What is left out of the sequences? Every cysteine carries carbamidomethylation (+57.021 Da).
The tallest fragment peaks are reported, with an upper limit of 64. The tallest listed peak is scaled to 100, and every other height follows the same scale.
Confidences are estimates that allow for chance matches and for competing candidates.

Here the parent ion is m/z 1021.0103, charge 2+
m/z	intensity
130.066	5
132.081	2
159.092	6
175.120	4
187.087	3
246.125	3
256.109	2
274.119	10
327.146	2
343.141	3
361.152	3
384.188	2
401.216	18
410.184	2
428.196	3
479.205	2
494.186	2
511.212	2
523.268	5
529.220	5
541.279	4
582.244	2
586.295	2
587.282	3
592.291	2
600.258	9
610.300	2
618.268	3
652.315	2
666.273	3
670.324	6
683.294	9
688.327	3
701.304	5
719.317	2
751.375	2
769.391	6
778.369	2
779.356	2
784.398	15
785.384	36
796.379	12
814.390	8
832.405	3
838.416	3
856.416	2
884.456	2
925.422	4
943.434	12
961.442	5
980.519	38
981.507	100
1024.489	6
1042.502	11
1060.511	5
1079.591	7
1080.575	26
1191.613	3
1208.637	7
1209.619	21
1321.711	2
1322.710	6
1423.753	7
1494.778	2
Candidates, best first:
1. SWSWATLEVPVPTGQ[Deamidated]PER [very strong, 99%]
PTMs: deamidation on Q15 | Chemical formula: C93H137N23O29 | Calculated mass: 2039.9953 Da | Share of listed intensity explained: 67% | Cleavages seen: 14 of 17 | Protein: Phosphatidate phosphatase LPIN3 (LPIN3, Q9BQK8) | Residues: 345-362 | Protein's organism: Homo sapiens
Annotated peaks:
  175.120 y1 +R
  401.216 y3 +PE
  587.282 y5 +GQ[Deamidated]
  688.327 y6 +T
  785.384 y7 +P
  884.456 y8 +V
  981.507 y9 +P
  1080.575 y10 +V
  1209.619 y11 +E
  1322.710 y12 +L
  1423.753 y13 +T
  1494.778 y14 +A
  274.119 b2 +SW
  361.152 b3 +S
  618.268 b5 +WA
  719.317 b6 +T
  832.405 b7 +L
  961.442 b8 +E
  1060.511 b9 +V
  384.188 y3-NH3
  670.324 y6-H2O
  1191.613 y11-H2O
  256.109 b2-H2O
  343.141 b3-H2O
  529.220 b4-H2O
  600.258 b5-H2O
  701.304 b6-H2O
  814.390 b7-H2O
  943.434 b8-H2O
  1042.502 b9-H2O
  246.125 a2
  159.092 imm W

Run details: The sample was sourced from Homo sapiens. Digest: trypsin. Fragmentation technique: HCD.